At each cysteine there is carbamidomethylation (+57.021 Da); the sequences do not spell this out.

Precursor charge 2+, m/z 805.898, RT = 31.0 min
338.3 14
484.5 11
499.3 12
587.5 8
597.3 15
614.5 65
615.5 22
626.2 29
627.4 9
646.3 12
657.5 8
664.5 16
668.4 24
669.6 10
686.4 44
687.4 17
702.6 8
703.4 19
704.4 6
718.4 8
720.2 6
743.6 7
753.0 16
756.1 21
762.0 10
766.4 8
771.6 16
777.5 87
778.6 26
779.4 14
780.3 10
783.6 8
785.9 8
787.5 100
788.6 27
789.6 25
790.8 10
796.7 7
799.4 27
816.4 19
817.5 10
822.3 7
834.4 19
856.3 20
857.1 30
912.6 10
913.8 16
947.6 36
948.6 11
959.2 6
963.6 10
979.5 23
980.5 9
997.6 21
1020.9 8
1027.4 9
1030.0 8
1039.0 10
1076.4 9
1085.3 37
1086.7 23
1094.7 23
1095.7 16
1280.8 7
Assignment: EMAGQFGIYPEQLK
ID confidence: fairly confident
Next best: -
Modified residues: none; Monoisotopic mass: 1609.7810 Da; Matched intensity: 35%; Neutral mass: 1609.781 Da
Annotation: 499.3: b5-H2O, 614.5: y5, 615.5: y5 13C, 646.3: b6-H2O, 664.5: b6, 703.4: b7-H2O, 777.5: y6, 778.6: y6 13C, 816.4: b8-H2O, 834.4: b8, 947.6: y8, 948.6: y8 13C, 979.5: b9-H2O, 997.6: b9, 1094.7: y9 or b10

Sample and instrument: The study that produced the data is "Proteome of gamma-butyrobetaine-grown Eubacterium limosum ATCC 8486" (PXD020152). The sample under study is from Eubacterium limosum. Proteins were subjected to digestion with trypsin. The peptides were measured on Orbitrap Fusion. The fragment scans are low resolution (about ±0.5 m/z).